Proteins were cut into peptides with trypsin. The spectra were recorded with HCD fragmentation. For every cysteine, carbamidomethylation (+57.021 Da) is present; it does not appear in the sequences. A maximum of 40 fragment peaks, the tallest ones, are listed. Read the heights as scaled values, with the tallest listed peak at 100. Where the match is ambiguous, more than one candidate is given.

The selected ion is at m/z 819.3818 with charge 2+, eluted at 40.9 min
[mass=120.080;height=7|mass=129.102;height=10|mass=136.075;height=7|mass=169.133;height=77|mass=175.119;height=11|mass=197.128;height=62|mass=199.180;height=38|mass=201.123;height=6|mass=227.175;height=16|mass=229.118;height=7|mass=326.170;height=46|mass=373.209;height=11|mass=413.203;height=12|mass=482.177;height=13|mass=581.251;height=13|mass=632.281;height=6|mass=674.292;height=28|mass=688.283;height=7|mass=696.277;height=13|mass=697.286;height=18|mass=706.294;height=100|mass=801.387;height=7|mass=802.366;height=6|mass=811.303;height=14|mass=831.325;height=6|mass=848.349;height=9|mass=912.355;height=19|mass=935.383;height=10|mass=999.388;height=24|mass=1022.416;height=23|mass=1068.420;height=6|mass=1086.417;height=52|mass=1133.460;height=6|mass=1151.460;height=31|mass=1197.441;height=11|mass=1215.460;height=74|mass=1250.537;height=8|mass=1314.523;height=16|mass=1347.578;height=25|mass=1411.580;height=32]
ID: IIPVESSTDDVCM[+15.9949]R [near certain, 99%]
Modified residues: oxidation on M13; Formula: C66H112N18O26S2; Calculated monoisotopic mass: 1636.7437 Da; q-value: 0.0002; Neutral mass: 1636.749 Da
Annotation: 175.119 y1; 581.251 y4; 696.277 y5; 811.303 y6; 912.355 y7; 999.388 y8; 1086.417 y9; 1215.460 y10; 1314.523 y11; 1411.580 y12; 706.294 y12²⁺; 227.175 b2; 632.281 y5-CH4SO; 848.349 y7-CH4SO; 935.383 y8-CH4SO; 1022.416 y9-CH4SO; 1151.460 y10-CH4SO; 1197.441 y10-H2O; 1250.537 y11-CH4SO; 1347.578 y12-CH4SO; 674.292 y12-CH4SO²⁺; 697.286 y12-H2O²⁺; 199.180 a2; 169.133 int PV-CO; 197.128 int PV; 201.123 int VE-CO; 229.118 int VE; 326.170 int PVE; 413.203 int PVES